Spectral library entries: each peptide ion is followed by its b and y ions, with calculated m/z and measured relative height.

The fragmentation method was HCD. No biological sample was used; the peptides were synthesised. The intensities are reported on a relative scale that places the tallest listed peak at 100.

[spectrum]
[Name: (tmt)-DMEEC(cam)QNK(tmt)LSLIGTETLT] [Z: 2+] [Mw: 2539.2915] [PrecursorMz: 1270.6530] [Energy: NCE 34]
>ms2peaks
345.197,29% (b1+)
476.238,11% (b2+)
605.280,21% (b3+)
734.323,15% (b4+)
803.902,47% (b9++)
847.418,100% (b10++)
903.960,98% (b11++)
960.502,86% (b12++)
989.013,31% (b13++)
1022.412,8% (b6+)
1039.537,33% (b14++)
1104.058,60% (b15++)
1136.455,7% (b7+)
1154.582,37% (b16++)
1211.124,16% (b17++)
1606.797,9% (b9+)

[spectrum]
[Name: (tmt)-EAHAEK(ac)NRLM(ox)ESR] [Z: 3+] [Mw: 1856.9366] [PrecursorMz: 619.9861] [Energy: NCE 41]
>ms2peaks
175.119,35% (y1+)
262.151,100% (y2+)
284.158,38% (b3++)
319.677,10% (b4++)
359.213,30% (b1+)
384.198,13% (b5++)
391.194,9% (y3+)
430.250,35% (b2+)
469.251,12% (b6++)
526.272,5% (b7++)
567.309,26% (b3+)
604.323,15% (b8++)
638.346,15% (b4+)
660.865,5% (b9++)
767.389,35% (b5+)
798.904,3% (b11++)
937.494,3% (b6+)

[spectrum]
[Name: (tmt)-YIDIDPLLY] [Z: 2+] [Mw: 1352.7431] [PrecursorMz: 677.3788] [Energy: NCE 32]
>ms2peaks
182.081,5% (y1+)
295.165,9% (y2+)
393.234,2% (b1+)
506.318,3% (b2+)
621.345,15% (b3+)
734.429,12% (b4+)
848.440,4% (y7+)
849.456,100% (b5+)
946.508,10% (b6+)
1059.592,39% (b7+)

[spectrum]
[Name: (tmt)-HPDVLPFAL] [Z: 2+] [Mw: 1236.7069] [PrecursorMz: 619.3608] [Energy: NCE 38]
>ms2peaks
132.102,12% (y1+)
203.139,18% (y2+)
339.692,99% (b4++)
350.207,7% (y3+)
367.229,100% (b1+)
396.234,46% (b5++)
444.761,19% (b6++)
447.260,21% (y4+)
560.344,1% (y5+)
579.309,55% (b3+)
678.377,57% (b4+)
791.461,68% (b5+)
1035.583,2% (b7+)

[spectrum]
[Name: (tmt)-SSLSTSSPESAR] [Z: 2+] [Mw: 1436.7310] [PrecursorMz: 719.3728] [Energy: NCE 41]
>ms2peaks
175.119,100% (y1+)
246.156,17% (y2+)
317.202,46% (b1+)
333.188,73% (y3+)
404.234,61% (b2+)
462.231,3% (y4+)
517.318,42% (b3+)
559.283,34% (y5+)
604.350,46% (b4+)
646.315,17% (y6+)
705.398,32% (b5+)
733.348,19% (y7+)
792.430,40% (b6+)
834.395,18% (y8+)
879.462,50% (b7+)
921.427,38% (y9+)
976.515,1% (b8+)
1034.511,16% (y10+)
1105.557,13% (b9+)
1121.543,26% (y11+)
1192.589,6% (b10+)

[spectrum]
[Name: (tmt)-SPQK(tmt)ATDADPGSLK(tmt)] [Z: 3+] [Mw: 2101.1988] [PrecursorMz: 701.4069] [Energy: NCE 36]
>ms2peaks
317.202,18% (b1+)
365.737,4% (y5++)
376.276,19% (y1+)
450.289,6% (b4++)
485.808,6% (b5++)
489.360,5% (y2+)
536.332,5% (b6++)
542.314,3% (b3+)
576.392,4% (y3+)
593.845,49% (b7++)
629.364,7% (b8++)
633.413,8% (y4+)
686.877,100% (b9++)
730.466,100% (y5+)
735.404,2% (b10++)
763.914,3% (b11++)
780.953,2% (y11++)
807.430,4% (b12++)
845.493,5% (y6+)
863.972,2% (b13++)
893.509,17% (y13++)
916.530,12% (y7+)
1031.557,5% (y8+)
1132.605,3% (y9+)
1186.683,4% (b7+)
1203.642,3% (y10+)
1257.720,1% (b8+)
1372.747,10% (b9+)

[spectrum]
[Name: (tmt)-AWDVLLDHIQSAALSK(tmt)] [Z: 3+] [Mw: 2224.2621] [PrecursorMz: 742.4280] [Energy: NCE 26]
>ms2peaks
301.207,3% (b1+)
376.276,28% (y1+)
463.308,53% (y2+)
523.824,2% (y8++)
590.322,100% (b8++)
592.353,27% (y9++)
602.314,17% (b3+)
646.864,93% (b9++)
647.429,31% (y4+)
649.867,8% (y10++)
701.382,6% (b4+)
706.409,4% (y11++)
710.893,90% (b10++)
718.466,30% (y5+)
754.409,41% (b11++)
762.951,3% (y12++)
789.927,41% (b12++)
805.498,57% (y6+)
812.485,18% (y13++)
814.466,10% (b5+)
825.446,80% (b13++)
881.988,37% (b14++)
925.504,12% (b15++)
927.550,10% (b6+)
933.557,82% (y7+)
963.038,3% (y15++)
1042.577,38% (b7+)
1046.641,18% (y8+)
1179.636,10% (b8+)
1292.720,3% (b9+)

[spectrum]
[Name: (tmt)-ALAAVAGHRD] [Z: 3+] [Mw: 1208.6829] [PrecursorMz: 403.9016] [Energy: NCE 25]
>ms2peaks
214.106,5% (y3++)
242.617,8% (y4++)
278.135,26% (y5++)
290.146,2% (y2+)
301.207,2% (b1+)
327.670,11% (y6++)
363.188,3% (y7++)
414.291,7% (b2+)
427.205,7% (y3+)
484.226,48% (y4+)
485.328,32% (b3+)
555.263,77% (y5+)
556.366,100% (b4+)
654.332,9% (y6+)
655.434,23% (b5+)
725.369,2% (y7+)
726.471,2% (b6+)

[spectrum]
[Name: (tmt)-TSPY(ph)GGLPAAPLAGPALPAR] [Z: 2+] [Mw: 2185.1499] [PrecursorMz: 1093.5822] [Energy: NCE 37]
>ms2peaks
175.119,18% (y1+)
246.156,1% (y2+)
331.218,61% (b1+)
343.209,32% (y3+)
418.250,100% (b2+)
456.293,10% (y4+)
515.303,1% (b3+)
527.330,2% (y5+)
624.383,15% (y6+)
681.404,19% (y7+)
752.441,13% (y8+)
758.332,4% (b4+)
815.354,3% (b5+)
865.525,2% (y9+)
872.375,11% (b6+)
962.578,37% (y10+)
985.459,23% (b7+)
1033.615,14% (y11+)
1082.512,1% (b8+)
1104.652,4% (y12+)
1153.549,8% (b9+)
1201.705,61% (y13+)
1224.586,12% (b10+)
1314.789,5% (y14+)
1371.811,5% (y15+)
1428.832,7% (y16+)
1434.723,1% (b12+)
1505.760,1% (b13+)
1562.782,1% (b14+)
1768.915,11% (y18+)
1855.947,3% (y19+)

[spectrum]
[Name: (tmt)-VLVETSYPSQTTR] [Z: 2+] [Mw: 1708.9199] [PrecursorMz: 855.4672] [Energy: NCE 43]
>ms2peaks
175.119,41% (y1+)
276.167,12% (y2+)
329.239,100% (b1+)
377.214,7% (y3+)
442.323,71% (b2+)
470.230,5% (y8++)
505.273,4% (y4+)
541.391,30% (b3+)
592.305,3% (y5+)
670.434,28% (b4+)
689.358,20% (y6+)
771.481,14% (b5+)
852.421,7% (y7+)
858.513,17% (b6+)
939.453,8% (y8+)
1021.577,3% (b7+)
1040.501,17% (y9+)
1169.543,6% (y10+)
1268.612,5% (y11+)
1381.696,9% (y12+)

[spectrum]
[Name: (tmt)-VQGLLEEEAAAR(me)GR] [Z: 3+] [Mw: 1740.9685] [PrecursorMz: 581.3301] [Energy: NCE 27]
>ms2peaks
175.119,16% (y1+)
232.140,13% (y2+)
308.188,100% (y6++)
329.239,26% (b1+)
372.709,73% (y7++)
437.230,74% (y8++)
457.297,9% (b2+)
501.752,9% (y9++)
514.319,9% (b3+)
544.331,7% (y5+)
627.403,39% (b4+)
643.347,17% (y12++)
707.376,37% (y13++)
740.487,25% (b5+)
755.925,9% (b12++)
784.436,24% (b13++)
869.529,30% (b6+)
998.572,18% (b7+)
1127.615,18% (b8+)

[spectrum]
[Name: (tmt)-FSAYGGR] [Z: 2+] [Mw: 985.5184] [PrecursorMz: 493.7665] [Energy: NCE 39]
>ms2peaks
175.119,54% (y1+)
232.140,5% (y2+)
289.162,9% (y3+)
377.239,27% (b1+)
452.225,11% (y4+)
464.271,40% (b2+)
523.262,15% (y5+)
535.308,100% (b3+)
610.294,45% (y6+)
698.371,37% (b4+)
755.393,32% (b5+)
812.414,32% (b6+)